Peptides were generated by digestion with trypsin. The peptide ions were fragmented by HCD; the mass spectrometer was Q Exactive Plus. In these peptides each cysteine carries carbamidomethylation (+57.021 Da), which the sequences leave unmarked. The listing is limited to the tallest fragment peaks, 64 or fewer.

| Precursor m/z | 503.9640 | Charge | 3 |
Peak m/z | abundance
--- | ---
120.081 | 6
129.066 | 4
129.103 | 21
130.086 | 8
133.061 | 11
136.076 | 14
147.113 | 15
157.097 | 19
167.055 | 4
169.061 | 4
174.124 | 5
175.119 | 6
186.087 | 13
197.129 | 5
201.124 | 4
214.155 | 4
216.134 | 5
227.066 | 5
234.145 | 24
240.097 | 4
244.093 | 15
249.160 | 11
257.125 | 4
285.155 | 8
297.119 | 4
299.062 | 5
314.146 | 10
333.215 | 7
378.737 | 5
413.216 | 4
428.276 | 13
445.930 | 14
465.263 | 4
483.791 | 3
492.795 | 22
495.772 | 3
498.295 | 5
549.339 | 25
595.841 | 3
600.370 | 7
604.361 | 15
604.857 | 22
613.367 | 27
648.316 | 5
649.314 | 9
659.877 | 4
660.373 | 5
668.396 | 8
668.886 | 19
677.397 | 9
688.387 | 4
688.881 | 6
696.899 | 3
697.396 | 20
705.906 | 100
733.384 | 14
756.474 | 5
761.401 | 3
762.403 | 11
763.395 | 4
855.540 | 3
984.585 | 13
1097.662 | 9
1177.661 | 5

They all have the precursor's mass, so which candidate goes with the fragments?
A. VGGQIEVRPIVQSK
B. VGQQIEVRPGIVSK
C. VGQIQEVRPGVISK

VGQQIEVRPGIVSK, candidate B.

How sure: very high
Peak annotations: 147.113 [y1], 234.145 [y2], 333.215 [y3], 600.370 [y6], 756.474 [y7], 378.737 [y7++], 855.540 [y8], 428.276 [y8++], 984.585 [y9], 492.795 [y9++], 1097.662 [y10], 549.339 [y10++], 613.367 [y11++], 677.397 [y12++], 705.906 [y13++], 157.097 [b2], 285.155 [b3], 413.216 [b4], 1177.661 [b11], 130.086 [y1-NH3], 216.134 [y2-H2O], 483.791 [y9-H2O++], 604.361 [y11-H2O++], 604.857 [y11-NH3++], 668.396 [y12-H2O++], 668.886 [y12-NH3++], 696.899 [y13-H2O++], 697.396 [y13-NH3++], 495.772 [b9-NH3++], 129.103 [a2], 186.087 [int GQ], 257.125 [int QQ], 314.146 [int GQQ]